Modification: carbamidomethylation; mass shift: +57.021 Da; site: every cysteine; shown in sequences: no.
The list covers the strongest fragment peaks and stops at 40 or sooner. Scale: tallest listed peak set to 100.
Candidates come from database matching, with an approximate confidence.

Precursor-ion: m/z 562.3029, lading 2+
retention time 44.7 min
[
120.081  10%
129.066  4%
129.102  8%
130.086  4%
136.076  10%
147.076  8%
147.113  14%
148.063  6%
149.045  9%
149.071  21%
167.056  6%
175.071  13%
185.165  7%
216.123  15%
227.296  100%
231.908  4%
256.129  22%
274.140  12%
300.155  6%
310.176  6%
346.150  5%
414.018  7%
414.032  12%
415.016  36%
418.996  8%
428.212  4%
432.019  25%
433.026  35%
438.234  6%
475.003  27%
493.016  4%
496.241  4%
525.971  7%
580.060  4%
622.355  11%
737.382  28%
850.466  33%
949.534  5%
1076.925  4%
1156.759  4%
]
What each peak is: y7 (850.47); y6 (737.38); b3-H2O (256.13); y1 (147.11); b2 (175.07); b3 (274.14); y5 (622.36); immonium Y (136.08); y1-H2O (129.10); a2 (147.08); y2 (310.18); y3 (438.23); int IDA (300.16); y8 (949.53); y1-NH3 (130.09); int DALQ (428.21)
Best match: SSVIDALQYK
ID confidence: 99%
Lower-ranked matches: -
Mods: none; Molecular formula: C50H82N12O17; Mass error: -0.7 ppm; Cleavages seen: 7 of 9; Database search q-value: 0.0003; Taxon: Homo sapiens; Cleavage: one end was not made by the enzyme

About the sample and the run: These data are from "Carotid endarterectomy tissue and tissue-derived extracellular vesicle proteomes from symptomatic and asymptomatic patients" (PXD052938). Species of origin: Homo sapiens. Enzyme: trypsin. Setup: Orbitrap Exploris 480, HCD.